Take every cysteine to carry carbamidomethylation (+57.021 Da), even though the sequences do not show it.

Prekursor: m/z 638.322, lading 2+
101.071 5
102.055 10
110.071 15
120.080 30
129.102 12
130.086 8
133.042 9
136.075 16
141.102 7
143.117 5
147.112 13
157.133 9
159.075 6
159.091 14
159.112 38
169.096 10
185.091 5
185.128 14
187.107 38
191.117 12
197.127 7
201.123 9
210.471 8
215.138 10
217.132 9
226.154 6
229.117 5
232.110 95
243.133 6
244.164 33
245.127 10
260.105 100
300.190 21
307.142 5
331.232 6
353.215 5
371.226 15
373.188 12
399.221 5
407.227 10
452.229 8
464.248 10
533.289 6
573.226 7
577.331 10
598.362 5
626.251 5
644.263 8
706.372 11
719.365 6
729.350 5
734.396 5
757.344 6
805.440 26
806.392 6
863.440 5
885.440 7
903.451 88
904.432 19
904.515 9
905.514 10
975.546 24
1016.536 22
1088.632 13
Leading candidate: CVIPSWSDALK
Estimated confidence: 0.99
Theoretical neutral mass: 1274.6329 Da | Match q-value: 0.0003 | Precursor neutral mass: 1274.629 Da
Fragment matches:
129.102  y1-H2O
130.086  y1-NH3
133.042  a1
147.112  y1
157.133  internal AL-CO
159.091  W immonium
185.091  internal PS
185.128  internal AL
232.110  a2
260.105  b2
331.232  y3
373.188  b3
452.229  y8²⁺
533.289  y5
573.226  internal PSWSD
644.263  internal PSWSDA
719.365  y6
806.392  y7
885.440  y8-H2O
903.451  y8
1016.536  y9

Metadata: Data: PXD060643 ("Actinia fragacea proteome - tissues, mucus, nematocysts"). Sample species: Actinia fragacea. Enzyme: trypsin. These are HCD spectra acquired on Q Exactive HF.